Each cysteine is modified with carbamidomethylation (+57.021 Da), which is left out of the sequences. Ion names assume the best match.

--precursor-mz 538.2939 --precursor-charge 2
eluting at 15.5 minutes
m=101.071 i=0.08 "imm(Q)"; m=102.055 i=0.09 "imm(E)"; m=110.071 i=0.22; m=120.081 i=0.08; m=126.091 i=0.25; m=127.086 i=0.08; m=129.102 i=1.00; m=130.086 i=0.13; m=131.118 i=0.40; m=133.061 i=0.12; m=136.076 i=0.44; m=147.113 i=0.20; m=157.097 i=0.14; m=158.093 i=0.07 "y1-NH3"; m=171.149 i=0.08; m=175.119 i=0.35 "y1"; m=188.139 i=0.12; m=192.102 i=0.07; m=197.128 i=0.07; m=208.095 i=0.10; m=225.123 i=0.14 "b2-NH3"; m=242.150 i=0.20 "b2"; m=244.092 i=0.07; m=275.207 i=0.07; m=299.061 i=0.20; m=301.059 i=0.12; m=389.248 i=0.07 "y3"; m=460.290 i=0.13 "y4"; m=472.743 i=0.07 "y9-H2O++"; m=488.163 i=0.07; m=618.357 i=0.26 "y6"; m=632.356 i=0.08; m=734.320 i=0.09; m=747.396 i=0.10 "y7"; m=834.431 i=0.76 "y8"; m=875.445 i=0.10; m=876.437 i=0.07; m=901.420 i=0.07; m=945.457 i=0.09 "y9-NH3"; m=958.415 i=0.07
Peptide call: LQSESAATIR
Reliability: 0.90
Other candidates: none
Modifications: none; Chemical formula: C44H78N14O17; Calculated monoisotopic mass: 1074.5669 Da; Mass error: +5.9 ppm; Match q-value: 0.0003; From protein: Uncharacterized protein (PTTT1_LOCUS34328, A0A8J9X4E2); Protein positions: 45-54; Neutral mass: 1074.573 Da; Order taken from the database: L1-Q2, S5-A6, T8-I9

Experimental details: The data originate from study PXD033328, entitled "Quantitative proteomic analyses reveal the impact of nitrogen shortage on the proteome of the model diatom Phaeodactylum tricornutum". Sampled organism(s): Phaeodactylum tricornutum. The sample: strain: Pt1 CCMP2561; material: cells; time: 7 days. Protease used: trypsin. The spectra come from Q Exactive HF, and fragmentation was by HCD.